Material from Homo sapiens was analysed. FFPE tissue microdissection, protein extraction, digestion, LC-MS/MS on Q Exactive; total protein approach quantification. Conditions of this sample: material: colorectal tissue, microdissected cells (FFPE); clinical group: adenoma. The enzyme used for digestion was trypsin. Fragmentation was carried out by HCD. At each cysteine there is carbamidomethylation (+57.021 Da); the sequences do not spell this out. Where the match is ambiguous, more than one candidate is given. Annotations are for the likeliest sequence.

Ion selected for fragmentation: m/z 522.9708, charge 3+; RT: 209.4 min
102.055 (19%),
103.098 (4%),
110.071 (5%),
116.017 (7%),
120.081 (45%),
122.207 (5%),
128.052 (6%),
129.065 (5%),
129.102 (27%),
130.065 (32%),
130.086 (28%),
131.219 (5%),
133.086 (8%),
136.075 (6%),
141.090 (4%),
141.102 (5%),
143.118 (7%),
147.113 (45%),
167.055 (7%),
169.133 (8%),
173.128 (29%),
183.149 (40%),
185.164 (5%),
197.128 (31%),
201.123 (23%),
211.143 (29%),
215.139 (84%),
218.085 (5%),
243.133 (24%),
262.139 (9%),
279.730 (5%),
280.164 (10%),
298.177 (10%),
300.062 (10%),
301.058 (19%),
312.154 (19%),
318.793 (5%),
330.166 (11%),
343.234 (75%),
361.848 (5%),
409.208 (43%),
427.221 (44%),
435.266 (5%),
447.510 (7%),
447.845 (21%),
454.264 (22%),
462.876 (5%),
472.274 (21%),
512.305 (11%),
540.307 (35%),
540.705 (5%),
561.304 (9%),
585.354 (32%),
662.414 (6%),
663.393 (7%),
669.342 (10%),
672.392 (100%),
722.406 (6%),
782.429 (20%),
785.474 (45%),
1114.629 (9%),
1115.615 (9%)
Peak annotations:
ion	m/z
y1	147.113
y3	343.234
y4	472.274
y5	585.354
y6	672.392
y7	785.474
y10	1114.629
b2	243.133
b5	540.307
b6	669.342
b7	782.429
y1-H2O	129.102
y1-NH3	130.086
y4-H2O	454.264
b4-H2O	435.266
a1	102.055
a2	215.139
a5	512.305
int PV-CO	169.133
int LS-CO	173.128
int IP-CO	183.149
int PV	197.128
int LS	201.123
int IP	211.143
int PLS-H2O	280.164
int PLS	298.177
int LSE-H2O	312.154
int LSE	330.166
int PLSE	427.221
Sequences that fit:
- EIPLSEILSLEPVK (confidence 0.99)
Matched intensity: 72%
Cleavages seen: 10 of 13
Protein match: Serine/threonine-protein kinase D1 (PRKD1, Q15139)
Protein positions: 465-478
Taxon: Homo sapiens
Measured neutral mass: 1565.891 Da
Order taken from the database: E1-I2, P3-L4, P12-V13